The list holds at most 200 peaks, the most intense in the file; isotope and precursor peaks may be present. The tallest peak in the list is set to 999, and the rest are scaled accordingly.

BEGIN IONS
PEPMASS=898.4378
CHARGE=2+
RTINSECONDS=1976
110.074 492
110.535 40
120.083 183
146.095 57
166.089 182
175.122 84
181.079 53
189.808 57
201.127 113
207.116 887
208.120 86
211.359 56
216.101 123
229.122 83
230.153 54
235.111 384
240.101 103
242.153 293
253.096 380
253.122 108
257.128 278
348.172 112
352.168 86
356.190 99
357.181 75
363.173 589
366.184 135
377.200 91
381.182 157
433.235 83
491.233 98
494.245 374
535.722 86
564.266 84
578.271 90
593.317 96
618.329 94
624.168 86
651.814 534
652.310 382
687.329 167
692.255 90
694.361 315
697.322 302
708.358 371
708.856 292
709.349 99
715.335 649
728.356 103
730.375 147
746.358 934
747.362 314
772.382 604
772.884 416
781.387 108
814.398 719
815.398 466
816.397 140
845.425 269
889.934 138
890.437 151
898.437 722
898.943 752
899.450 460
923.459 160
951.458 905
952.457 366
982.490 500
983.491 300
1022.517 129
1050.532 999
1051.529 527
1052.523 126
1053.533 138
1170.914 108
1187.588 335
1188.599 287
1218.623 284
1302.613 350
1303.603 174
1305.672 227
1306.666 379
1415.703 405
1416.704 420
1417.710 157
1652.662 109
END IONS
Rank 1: SFQQSHVHVHDLQSF
Confidence: 0.99
Modified residues: none | Chemical formula: C80H114N24O24 | Calculated mass: 1794.8438 Da | Precursor mass error: +9.6 ppm | Share of listed intensity explained: 77% | Backbone bonds with an ion: 13 of 14 | Protein match: Endoplasmic reticulum-Golgi intermediate compartment protein 3 (ERGIC3, Q9Y282) | Location: 221-235 | Taxon: Homo sapiens
Peak labels:
110.07: imm H
120.08: imm F
166.09: y1+
201.13: int. DL-CO
207.12: a2+
208.12: a2+ 13C
216.10: int. QS
229.12: int. DL
235.11: b2+
242.15: int. LQ
253.10: int. HD
253.12: y2+
257.13: int. QQ
352.17: int. VHD
357.18: int. DLQ
363.17: b3+
366.18: int. HDL
381.18: y3+
491.23: b4+
494.25: int. HDLQ
578.27: b5+
651.81: b11++
652.31: b11++ 13C
687.33: a6+
697.32: b6-H2O+
708.36: b12++
708.86: b12++ 13C
715.34: b6+
728.36: y6-H2O+
746.36: y6+
747.36: y6+ 13C
772.38: b13++
772.88: b13++ 13C
781.39: y13++
814.40: b7+
815.40: b7+ 13C
816.40: b7+ 13C2
845.43: y7+
889.93: precursor-NH3++
890.44: precursor-NH3++ 13C
923.46: a8+
951.46: b8+
952.46: b8+ 13C
982.49: y8+
983.49: y8+ 13C
1050.53: b9+
1051.53: b9+ 13C
1187.59: b10+
1188.60: b10+ 13C
1218.62: y10+
1302.61: b11+
1415.70: b12+
1416.70: b12+ 13C
1417.71: b12+ 13C2

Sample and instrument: The sample derives from Homo sapiens. MS2 fragmentation method: HCD.